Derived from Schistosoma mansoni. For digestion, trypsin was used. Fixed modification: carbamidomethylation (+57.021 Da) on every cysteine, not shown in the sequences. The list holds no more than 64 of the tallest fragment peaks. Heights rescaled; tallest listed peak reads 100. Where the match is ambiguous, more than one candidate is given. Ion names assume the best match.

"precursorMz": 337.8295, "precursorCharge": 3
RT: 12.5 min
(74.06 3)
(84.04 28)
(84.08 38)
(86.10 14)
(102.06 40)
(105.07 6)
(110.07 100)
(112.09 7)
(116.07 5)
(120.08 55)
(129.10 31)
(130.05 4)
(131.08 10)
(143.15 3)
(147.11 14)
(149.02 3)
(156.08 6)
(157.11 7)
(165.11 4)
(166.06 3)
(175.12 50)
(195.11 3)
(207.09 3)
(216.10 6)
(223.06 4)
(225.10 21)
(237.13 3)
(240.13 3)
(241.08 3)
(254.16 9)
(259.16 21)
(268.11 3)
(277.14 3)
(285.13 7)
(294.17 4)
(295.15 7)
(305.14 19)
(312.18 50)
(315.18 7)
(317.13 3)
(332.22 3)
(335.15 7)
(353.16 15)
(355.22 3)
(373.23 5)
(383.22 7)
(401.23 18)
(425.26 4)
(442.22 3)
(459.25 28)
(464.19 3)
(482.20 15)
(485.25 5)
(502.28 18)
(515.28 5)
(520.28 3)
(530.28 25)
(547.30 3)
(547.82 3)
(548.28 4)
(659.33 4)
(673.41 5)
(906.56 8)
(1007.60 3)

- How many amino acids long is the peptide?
  8 amino acid residues.

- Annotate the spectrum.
  - y1 +R, 175.12
- y2 +H, 312.18
- y3 +F, 459.25
- y4 +A, 530.28
- y5 +E, 659.33
- b2 +HS, 225.10
- b3 +Q, 353.16
- b4 +E, 482.20
- y1-18, 157.11
- y2-18, 294.17
- y2-17, 295.15
- y3-17, 442.22
- b2-18, 207.09
- b3-18, 335.15
- b4-18, 464.19
- internal-SQ, 216.10
- internal-FH, 285.13
- imm(E-18), 84.04
- imm(E), 102.06
- imm(H), 110.07
- imm(R-17), 112.09
- imm(F), 120.08

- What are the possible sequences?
  HSQEAFHR (very strong)

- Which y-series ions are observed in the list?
  y1, y2, y3, y4 and y5.

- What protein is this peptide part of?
  Antigenic integral membrane glycoprotein (P23126), residues 99 to 106; the same sequence is also encoded elsewhere (other genes: 2).

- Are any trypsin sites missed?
  No missed cleavages.

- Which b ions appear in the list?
  b2, b3 and b4.